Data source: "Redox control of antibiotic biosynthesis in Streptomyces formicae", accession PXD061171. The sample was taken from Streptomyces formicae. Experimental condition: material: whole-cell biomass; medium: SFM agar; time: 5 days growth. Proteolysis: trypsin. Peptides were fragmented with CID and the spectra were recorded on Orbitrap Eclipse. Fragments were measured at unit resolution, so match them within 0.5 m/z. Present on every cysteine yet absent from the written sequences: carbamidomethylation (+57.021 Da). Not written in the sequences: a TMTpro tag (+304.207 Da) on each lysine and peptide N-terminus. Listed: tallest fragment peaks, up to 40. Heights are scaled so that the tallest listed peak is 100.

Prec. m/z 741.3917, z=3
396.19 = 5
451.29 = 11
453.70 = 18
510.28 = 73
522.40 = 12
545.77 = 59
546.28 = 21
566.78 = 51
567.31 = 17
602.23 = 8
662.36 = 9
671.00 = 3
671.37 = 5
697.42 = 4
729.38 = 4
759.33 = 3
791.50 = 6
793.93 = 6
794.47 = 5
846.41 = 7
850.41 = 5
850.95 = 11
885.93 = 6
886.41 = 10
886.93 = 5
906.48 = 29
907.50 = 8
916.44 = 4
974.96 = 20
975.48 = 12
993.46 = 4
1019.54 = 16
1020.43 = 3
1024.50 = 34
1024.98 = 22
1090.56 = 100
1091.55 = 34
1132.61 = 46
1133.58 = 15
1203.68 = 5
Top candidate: GGGSVEDLLPFSDEQLVR (prob. 90%)
Modifications: only the fixed ones
Calculated monoisotopic mass: 2221.1551 Da
Share of listed intensity explained: 77%
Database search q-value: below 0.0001
Organism: Streptomyces formicae
Stretches of unproven order: G1-V5, D13-L16
Ions assigned: {"b7 2+": 453.70, "b8 2+": 510.28, "y9 2+": 545.77, "b9 2+": 566.78, "y10 2+": 602.23, "b5": 662.36, "y6": 759.33, "b6": 791.50, "y7": 846.41, "b7": 906.48, "b7 isotope": 907.50, "b16 2+": 974.96, "y8": 993.46, "b8": 1019.54, "b8 isotope": 1020.43, "b17 2+": 1024.50, "y9": 1090.56, "y9 isotope": 1091.55, "b9": 1132.61, "b9 isotope": 1133.58, "y10": 1203.68}